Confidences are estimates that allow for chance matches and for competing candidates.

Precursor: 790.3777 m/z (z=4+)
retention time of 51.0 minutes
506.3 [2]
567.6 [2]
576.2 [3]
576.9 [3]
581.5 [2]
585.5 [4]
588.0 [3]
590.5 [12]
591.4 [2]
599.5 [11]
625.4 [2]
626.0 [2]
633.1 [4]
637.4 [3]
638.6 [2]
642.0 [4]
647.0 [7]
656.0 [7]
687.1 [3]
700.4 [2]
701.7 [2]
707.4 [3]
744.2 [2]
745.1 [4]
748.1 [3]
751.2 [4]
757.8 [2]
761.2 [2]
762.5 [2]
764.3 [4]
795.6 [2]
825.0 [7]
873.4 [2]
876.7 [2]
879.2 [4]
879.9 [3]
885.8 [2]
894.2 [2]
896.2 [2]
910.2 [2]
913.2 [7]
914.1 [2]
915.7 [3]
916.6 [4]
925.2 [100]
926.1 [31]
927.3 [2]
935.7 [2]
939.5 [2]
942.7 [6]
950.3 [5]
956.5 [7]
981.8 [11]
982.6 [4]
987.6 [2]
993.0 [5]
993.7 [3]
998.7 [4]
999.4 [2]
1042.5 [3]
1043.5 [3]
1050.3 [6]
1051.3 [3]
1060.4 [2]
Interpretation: (fo)-HQETYGSTQHLPYSEVVTSAPGTMTRPR (prob. 50%); alternatively HQET(fo)YGSTQHLPYSEVVTSAPGTMTRPR (prob. 15%); alternatively HQETYGS(fo)TQHLPYSEVVTSAPGTMTRPR (prob. 5%); alternatively none of these (prob. 30%)
Identified fragments for the first candidate:
506.3 [2] <unknown>
567.6 [2] <unknown>
576.2 [3] <unknown>
576.9 [3] <unknown>
581.5 [2] <unknown>
585.5 [4] <unknown>
588.0 [3] <unknown>
590.5 [12] <b15-H2O 3+ or b10-H2O 2+>
591.4 [2] <unknown>
599.5 [11] <b10 2+>
625.4 [2] <unknown>
626.0 [2] <unknown>
633.1 [4] <unknown>
637.4 [3] <unknown>
638.6 [2] <unknown>
642.0 [4] <unknown>
647.0 [7] <unknown>
656.0 [7] <unknown>
687.1 [3] <unknown>
700.4 [2] <unknown>
701.7 [2] <unknown>
707.4 [3] <unknown>
744.2 [2] <unknown>
745.1 [4] <unknown>
748.1 [3] <unknown>
751.2 [4] <unknown>
757.8 [2] <unknown>
761.2 [2] <unknown>
762.5 [2] <unknown>
764.3 [4] <unknown>
795.6 [2] <unknown>
825.0 [7] <unknown>
873.4 [2] <unknown>
876.7 [2] <unknown>
879.2 [4] <unknown>
879.9 [3] <unknown>
885.8 [2] <unknown>
894.2 [2] <unknown>
896.2 [2] <unknown>
910.2 [2] <unknown>
913.2 [7] <unknown>
914.1 [2] <unknown>
915.7 [3] <unknown>
916.6 [4] <unknown>
925.2 [100] <y17 2+>
926.1 [31] <unknown>
927.3 [2] <unknown>
935.7 [2] <unknown>
939.5 [2] <unknown>
942.7 [6] <unknown>
950.3 [5] <unknown>
956.5 [7] <unknown>
981.8 [11] <y18 2+>
982.6 [4] <unknown>
987.6 [2] <unknown>
993.0 [5] <unknown>
993.7 [3] <unknown>
998.7 [4] <unknown>
999.4 [2] <unknown>
1042.5 [3] <unknown>
1043.5 [3] <unknown>
1050.3 [6] <unknown>
1051.3 [3] <unknown>
1060.4 [2] <b9>

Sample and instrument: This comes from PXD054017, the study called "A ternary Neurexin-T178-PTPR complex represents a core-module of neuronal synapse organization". Organisms in this study: Mus musculus and Rattus norvegicus. Sample details: material: brain membrane fraction; treatment: affinity purification with anti-NRX1A; method: Orbitrap Elite, CID top10. The proteins were cleaved with trypsin. Fragmentation technique: CID. The fragment scans are low resolution (about ±0.5 m/z).